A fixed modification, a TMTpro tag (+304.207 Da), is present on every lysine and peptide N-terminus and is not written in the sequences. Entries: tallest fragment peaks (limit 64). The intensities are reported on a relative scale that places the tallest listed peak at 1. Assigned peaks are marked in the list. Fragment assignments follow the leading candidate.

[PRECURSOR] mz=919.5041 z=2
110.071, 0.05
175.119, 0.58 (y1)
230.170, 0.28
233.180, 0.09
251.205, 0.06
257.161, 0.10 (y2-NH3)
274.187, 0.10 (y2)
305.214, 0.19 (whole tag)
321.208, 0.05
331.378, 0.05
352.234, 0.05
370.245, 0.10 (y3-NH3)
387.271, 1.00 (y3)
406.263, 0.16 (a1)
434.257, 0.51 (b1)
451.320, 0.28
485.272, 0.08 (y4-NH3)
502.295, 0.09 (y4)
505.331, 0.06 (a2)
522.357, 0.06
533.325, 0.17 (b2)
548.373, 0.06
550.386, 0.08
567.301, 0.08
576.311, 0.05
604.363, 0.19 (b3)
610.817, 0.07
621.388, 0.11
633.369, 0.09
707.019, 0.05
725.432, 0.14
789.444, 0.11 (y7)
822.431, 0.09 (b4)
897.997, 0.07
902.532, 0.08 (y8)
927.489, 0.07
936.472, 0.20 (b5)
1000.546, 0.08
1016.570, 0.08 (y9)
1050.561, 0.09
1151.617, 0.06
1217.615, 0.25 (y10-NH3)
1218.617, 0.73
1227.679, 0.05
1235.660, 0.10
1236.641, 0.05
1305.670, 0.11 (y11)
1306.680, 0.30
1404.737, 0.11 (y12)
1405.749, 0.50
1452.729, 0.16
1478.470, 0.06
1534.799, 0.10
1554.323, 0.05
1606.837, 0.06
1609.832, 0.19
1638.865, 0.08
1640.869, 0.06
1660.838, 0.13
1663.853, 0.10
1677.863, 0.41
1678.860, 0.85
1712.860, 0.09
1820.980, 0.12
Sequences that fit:
1) EVAW[Dioxidation]NLTSVDLVR, 90%
Mods: dioxidation on W4; Molecular formula: C75[13C]7H133N19[15N]2O26; Calculated mass: 1836.9906 Da; Bonds covered: 10 of 12; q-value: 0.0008; Measured neutral mass: 1836.994 Da; Stretches of unproven order: T7-V9

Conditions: Sample organism: Mus musculus. Enzyme used for proteolysis: trypsin. Which instrument? Orbitrap Fusion Lumos.